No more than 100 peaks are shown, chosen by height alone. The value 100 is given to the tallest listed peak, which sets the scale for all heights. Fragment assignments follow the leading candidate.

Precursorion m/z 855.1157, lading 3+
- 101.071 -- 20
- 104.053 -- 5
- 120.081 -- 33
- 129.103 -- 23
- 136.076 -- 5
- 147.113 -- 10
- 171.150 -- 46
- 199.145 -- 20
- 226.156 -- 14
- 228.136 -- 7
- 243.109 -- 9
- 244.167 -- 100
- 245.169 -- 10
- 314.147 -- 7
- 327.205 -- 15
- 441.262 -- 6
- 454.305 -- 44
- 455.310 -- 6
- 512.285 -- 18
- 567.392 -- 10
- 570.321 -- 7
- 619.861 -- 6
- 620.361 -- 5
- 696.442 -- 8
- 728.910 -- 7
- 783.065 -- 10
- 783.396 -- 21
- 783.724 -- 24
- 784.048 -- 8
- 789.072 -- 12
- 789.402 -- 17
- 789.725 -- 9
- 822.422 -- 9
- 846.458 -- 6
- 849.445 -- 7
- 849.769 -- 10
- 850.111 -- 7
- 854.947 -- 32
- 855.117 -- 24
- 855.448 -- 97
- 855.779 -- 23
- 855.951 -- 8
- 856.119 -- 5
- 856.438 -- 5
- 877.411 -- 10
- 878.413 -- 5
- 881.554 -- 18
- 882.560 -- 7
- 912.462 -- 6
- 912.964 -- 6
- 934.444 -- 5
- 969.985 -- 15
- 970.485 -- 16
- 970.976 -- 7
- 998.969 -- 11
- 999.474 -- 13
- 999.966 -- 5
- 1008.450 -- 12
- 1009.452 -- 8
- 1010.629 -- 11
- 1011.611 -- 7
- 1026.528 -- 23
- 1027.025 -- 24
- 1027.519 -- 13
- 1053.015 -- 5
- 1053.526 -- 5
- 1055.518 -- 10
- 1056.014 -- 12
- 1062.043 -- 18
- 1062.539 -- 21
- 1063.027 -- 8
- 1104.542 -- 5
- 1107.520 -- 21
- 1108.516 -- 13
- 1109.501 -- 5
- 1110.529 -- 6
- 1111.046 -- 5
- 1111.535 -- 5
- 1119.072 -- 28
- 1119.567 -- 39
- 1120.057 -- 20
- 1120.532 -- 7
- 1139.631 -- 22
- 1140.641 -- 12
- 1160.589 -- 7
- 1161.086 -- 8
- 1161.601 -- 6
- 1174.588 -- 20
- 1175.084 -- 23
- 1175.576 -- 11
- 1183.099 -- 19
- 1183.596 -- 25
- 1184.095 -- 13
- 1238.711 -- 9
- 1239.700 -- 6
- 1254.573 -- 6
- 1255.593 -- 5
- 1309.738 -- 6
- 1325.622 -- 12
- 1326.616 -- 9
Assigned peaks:
* 147.113 = y(1) +K
* 244.167 = y(2) +P
* 454.305 = y(4) +PL
* 567.392 = y(5) +I
* 696.442 = y(6) +E
* 881.554 = y(8) +GK
* 1139.631 = y(10) +EE
* 570.321 = y(10) 2+
* 1238.711 = y(11) +V
* 619.861 = y(11) 2+
* 1309.738 = y(12) +A
* 728.910 = y(13) 2+ +F
* 912.462 = y(16) 2+ +D(na)MV
* 969.985 = y(17) 2+ +D
* 1026.528 = y(18) 2+ +I
* 1062.043 = y(19) 2+ +A
* 1119.072 = y(20) 2+ +N
* 1183.099 = y(21) 2+ +Q
* 789.072 = y(21) 3+
* 199.145 = b(2) +VV
* 327.205 = b(3) +Q
* 512.285 = b(5) +NA
* 877.411 = b(8) +IDD(na)
* 1008.450 = b(9) +M
* 1107.520 = b(10) +V
* 1254.573 = b(11) +F
* 1325.622 = b(12) +A
* 934.444 = b(17) 2+
* 998.969 = b(18) 2+ +E
* 1055.518 = b(19) 2+ +I
* 1160.589 = b(21) 2+ +PL
* 129.103 = y(1)-H2O
* 226.156 = y(2)-H2O
* 1053.015 = y(19)-H2O 2+
* 1110.529 = y(20)-NH3 2+
* 1174.588 = y(21)-NH3 2+
* 171.150 = a(2)
* 849.445 = precursor-NH3 3+
* 855.117 = precursor 3+
* 228.136 = internal-VQ
* 243.109 = internal-QN
* 314.147 = internal-QNA
* 101.071 = imm. Q
* 104.053 = imm. M
* 120.081 = imm. F
* 245.169 = y(2) iso1
* 455.310 = y(4) iso1
* 620.361 = y(11) 2+ iso1
* 789.402 = y(21) 3+ iso1
* 878.413 = b(8) iso1
* 882.560 = y(8) iso1
* 912.964 = y(16) 2+ iso1
* 970.485 = y(17) 2+ iso1
* 999.474 = b(18) 2+ iso1
* 999.966 = b(18) 2+ iso2
* 1009.452 = b(9) iso1
* 1027.025 = y(18) 2+ iso1
* 1027.519 = y(18) 2+ iso2
* 1053.526 = y(19)-H2O 2+ iso1
* 1056.014 = b(19) 2+ iso1
* 1062.539 = y(19) 2+ iso1
* 1108.516 = b(10) iso1
* 1119.567 = y(20) 2+ iso1
* 1140.641 = y(10) iso1
* 1161.086 = b(21) 2+ iso1
* 1175.084 = y(21)-NH3 2+ iso1
* 1175.576 = y(21)-NH3 2+ iso2
* 1183.596 = y(21) 2+ iso1
* 1184.095 = y(21) 2+ iso2
* 1326.616 = b(12) iso1
Putative IDs:
1. VVQNAIDDMVFAVEEGKEIPLPK with a sodium ion in place of a proton (+21.982 Da); the site is not settled, fairly high
Species: Methanococcus maripaludis | Measured neutral mass: 2562.325 Da

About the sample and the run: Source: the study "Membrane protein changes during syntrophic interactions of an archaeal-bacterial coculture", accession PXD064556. The study's record names Nitratidesulfovibrio vulgaris str. Hildenborough and Methanococcus maripaludis S2. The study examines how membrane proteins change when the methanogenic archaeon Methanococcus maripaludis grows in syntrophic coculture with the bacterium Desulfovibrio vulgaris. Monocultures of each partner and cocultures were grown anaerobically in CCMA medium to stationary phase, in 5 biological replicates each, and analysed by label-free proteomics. Proteolysis: trypsin. The instrument was Orbitrap Exploris 480, and the fragmentation method was HCD.